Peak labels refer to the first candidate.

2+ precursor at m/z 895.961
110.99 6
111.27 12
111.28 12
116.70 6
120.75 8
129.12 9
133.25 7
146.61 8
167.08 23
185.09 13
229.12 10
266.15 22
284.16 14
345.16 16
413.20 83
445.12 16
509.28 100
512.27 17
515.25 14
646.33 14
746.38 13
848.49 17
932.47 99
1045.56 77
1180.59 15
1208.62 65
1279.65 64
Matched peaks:
y(4): 509.28
y(5) +H: 646.33
y(8) +GTQ: 932.47
y(9) +I: 1045.56
y(10) +Y: 1208.62
y(11) +A: 1279.65
b(2) +PS: 185.09
b(3) +V: 284.16
b(4) +E: 413.20
b(5) +V: 512.27
b(7) +AY: 746.38
b(2)-H2O: 167.08
b(3)-H2O: 266.15
int VE: 229.12
Peptide: PSVEVAYIGTQHPQHK (almost certain)
Modified residues: none
Share of listed intensity explained: 81%
Residues whose order the peaks leave open: P1-S2, G9-Q11, P13-K16

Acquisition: Derived from Homo sapiens. Fragmented by HCD.